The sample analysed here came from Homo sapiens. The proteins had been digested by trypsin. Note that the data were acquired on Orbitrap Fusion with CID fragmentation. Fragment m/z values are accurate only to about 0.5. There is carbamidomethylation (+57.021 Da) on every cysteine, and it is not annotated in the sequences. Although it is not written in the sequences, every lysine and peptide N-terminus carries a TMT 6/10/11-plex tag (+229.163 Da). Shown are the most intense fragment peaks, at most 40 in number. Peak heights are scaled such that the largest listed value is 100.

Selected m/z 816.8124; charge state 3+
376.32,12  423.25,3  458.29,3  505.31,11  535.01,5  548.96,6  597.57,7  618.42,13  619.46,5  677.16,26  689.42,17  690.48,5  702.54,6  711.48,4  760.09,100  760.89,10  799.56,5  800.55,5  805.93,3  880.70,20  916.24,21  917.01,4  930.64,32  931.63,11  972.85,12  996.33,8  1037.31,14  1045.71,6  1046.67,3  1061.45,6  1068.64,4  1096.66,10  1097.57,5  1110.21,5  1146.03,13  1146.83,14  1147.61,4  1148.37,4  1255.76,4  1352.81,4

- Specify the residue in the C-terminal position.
  K = lysine.

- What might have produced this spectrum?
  {"VEGRPGASLPPLDLQALEK": "near certain"}

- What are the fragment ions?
  376.32 (y(1)+), 505.31 (y(2)+), 618.42 (y(3)+), 689.42 (y(4)+), 930.64 (y(6)+), 1045.71 (y(7)+), 1255.76 (y(9)+), 1352.81 (y(10)+), 677.16 (y(10)++), 996.33 (y(17)++), 458.29 (b(2)+), 1096.66 (b(9)+), 548.96 (b(9)++), 597.57 (b(10)++), 702.54 (b(12)++), 760.09 (b(13)++), 916.24 (b(16)++), 972.85 (b(17)++), 1037.31 (b(18)++), 799.56 (y(5)-H2O+), 800.55 (y(5)-NH3+), 880.70 (b(15)++ or y(15)-H2O++), 690.48 (y(4)+ isotope), 931.63 (y(6)+ isotope), 1046.67 (y(7)+ isotope), 1097.57 (b(9)+ isotope)

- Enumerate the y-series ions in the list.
  y1, y2, y3, y4, y6, y7, y9, y10 and y17.

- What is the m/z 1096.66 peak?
  m/z 1096.66 is labelled b(9)+, which refers to the first 9 residues (VEGRPGASL), charge 1+.

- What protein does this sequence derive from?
  Pyruvate carboxylase, mitochondrial (PC, P11498), residues 974 to 992.

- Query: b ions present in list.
  b2, b9, b10, b12, b13, b16, b17 and b18.